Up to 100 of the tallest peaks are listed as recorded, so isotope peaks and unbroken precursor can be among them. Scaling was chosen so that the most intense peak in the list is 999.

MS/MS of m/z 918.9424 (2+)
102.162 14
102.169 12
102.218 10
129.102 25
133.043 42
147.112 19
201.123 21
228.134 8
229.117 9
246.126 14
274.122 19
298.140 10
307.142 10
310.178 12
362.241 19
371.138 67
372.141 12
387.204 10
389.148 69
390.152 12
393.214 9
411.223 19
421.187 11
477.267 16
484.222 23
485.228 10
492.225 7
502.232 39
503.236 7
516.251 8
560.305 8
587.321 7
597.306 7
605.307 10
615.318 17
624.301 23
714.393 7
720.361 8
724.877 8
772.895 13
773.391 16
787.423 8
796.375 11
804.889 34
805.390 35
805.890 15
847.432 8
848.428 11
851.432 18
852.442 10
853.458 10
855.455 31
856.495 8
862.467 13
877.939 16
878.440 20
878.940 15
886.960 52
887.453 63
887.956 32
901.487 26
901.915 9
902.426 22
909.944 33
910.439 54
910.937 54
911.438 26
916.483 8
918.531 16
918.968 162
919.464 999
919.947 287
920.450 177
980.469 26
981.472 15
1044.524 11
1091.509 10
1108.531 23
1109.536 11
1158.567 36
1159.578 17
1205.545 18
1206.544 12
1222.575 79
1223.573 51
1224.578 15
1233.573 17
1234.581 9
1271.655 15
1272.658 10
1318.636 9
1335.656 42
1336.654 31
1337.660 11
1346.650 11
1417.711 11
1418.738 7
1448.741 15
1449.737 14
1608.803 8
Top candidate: EVC[Carbamidomethyl]LLNQENIM[Oxidation]DSKK - 0.99
PTMs: carbamidomethylation on C3 and oxidation on M11 | Molecular formula: C75H129N21O28S2 | Calculated mass: 1835.8757 Da | Error: -3.0 ppm | Share of listed intensity explained: 36% | Bond coverage: 11 of 14 | From protein: Elongation factor Ts (tsf, A0A412XYZ8) | Position in protein: 290-304 | Neutral mass: 1835.870 Da | Stretches of unproven order: E1-V2, N9-I10, S13-K14
Peaks accounted for:
y1-H2O+	129.10
imm C(cam)	133.04
y1+	147.11
a2+	201.12
int LN	228.13
b2+	229.12
int C[Carbamidomethyl]L-CO	246.13
int C[Carbamidomethyl]L	274.12
y3+	362.24
b3-H2O+	371.14
b3-H2O+ iso1	372.14
int C[Carbamidomethyl]LL	387.20
b3+	389.15
b3+ iso1	390.15
y4+	477.27
b4-H2O+	484.22
b4-H2O+ iso1	485.23
b4+	502.23
b4+ iso1	503.24
y5-CH4SO+	560.31
a5+	587.32
b5-H2O+	597.31
b5+	615.32
y5+	624.30
y6-NH3+	720.36
y12++	724.88
y13-CH4SO++	772.90
y13-CH4SO++ iso1	773.39
y13-NH3++	796.38
y13++	804.89
y13++ iso1	805.39
y13++ iso2	805.89
y7+	851.43
y7+ iso1	852.44
p-H2O++	909.94
p-NH3++	910.44
p-NH3++ iso1	910.94
p-NH3++ iso2	911.44
y8+	980.47
y8+ iso1	981.47
y9-NH3+	1091.51
y9+	1108.53
y9+ iso1	1109.54
y10-NH3+	1205.55
y10-NH3+ iso1	1206.54
y10+	1222.58
y10+ iso1	1223.57
y10+ iso2	1224.58
y11-CH4SO+	1271.66
y11-CH4SO+ iso1	1272.66
y11-NH3+	1318.64
y11+	1335.66
y11+ iso1	1336.65
y11+ iso2	1337.66
y12+	1448.74
y12+ iso1	1449.74

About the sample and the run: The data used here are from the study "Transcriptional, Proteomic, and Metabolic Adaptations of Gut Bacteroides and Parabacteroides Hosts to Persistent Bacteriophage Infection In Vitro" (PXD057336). Protease for the digest: trypsin. How were the spectra acquired? On Orbitrap Exploris 480, using HCD.